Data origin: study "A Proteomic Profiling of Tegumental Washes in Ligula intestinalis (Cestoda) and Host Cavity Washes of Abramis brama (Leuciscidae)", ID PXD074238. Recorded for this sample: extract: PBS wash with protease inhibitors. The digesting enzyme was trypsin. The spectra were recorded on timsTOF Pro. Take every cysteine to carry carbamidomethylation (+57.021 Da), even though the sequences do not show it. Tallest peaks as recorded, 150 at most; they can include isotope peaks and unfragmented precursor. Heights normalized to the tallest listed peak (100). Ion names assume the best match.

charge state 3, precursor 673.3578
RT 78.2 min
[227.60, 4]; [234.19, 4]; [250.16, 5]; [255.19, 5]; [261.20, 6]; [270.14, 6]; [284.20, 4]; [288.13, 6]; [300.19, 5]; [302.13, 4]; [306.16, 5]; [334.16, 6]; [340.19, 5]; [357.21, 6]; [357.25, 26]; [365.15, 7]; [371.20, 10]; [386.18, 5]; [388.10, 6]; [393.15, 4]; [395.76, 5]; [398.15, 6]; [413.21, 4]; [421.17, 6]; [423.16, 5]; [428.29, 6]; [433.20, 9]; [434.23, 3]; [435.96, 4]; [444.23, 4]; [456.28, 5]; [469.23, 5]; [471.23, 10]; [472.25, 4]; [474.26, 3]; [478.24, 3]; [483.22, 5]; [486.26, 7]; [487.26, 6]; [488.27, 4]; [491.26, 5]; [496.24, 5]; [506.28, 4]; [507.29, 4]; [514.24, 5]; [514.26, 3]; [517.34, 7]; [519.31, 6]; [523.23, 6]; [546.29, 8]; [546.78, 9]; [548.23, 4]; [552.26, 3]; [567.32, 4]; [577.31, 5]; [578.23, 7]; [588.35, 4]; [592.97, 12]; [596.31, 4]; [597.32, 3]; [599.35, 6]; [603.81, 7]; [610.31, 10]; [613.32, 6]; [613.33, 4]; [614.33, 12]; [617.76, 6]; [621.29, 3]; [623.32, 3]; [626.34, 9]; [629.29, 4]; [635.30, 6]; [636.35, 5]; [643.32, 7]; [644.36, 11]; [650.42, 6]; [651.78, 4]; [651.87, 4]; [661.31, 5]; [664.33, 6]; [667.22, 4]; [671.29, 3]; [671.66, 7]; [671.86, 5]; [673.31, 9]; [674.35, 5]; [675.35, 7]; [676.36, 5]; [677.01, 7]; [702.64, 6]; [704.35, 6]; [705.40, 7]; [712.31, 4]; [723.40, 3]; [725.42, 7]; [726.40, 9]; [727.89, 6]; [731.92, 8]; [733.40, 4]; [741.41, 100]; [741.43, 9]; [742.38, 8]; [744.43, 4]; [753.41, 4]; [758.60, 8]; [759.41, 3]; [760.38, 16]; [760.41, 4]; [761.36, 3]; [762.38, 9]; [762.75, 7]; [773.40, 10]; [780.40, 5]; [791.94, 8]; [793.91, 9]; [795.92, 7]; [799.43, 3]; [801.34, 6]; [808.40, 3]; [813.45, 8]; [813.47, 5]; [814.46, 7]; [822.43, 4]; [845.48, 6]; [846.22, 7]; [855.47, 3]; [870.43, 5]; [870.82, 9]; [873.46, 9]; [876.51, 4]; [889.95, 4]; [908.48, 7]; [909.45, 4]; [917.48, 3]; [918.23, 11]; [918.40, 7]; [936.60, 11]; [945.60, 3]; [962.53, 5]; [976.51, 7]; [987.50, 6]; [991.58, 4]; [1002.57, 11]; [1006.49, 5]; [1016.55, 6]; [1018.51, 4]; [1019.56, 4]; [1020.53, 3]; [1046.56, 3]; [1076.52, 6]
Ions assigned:
| m/z | ion |
|---|---|
| 357.25 | y3 |
| 644.36 | y6 |
| 741.41 | y7 |
| 514.24 | b4 |
| 613.32 | b5 |
| 760.38 | b6 |
| 873.46 | b7 |
| 1020.53 | b8 |
| 603.81 | b9 2+ |
| 723.40 | y7-H2O |
| 491.26 | y9-NH3 2+ |
| 496.24 | b4-H2O |
| 742.38 | b6-H2O |
| 855.47 | b7-H2O |
| 507.29 | VFIF internal |
Possible identities:
  K[Formyl]EDLVFIFWAPESAPLK (prob. 30%)
  [Formyl]-KEDLVFIFWAPESAPLK (prob. 25%)
Localization is not certain.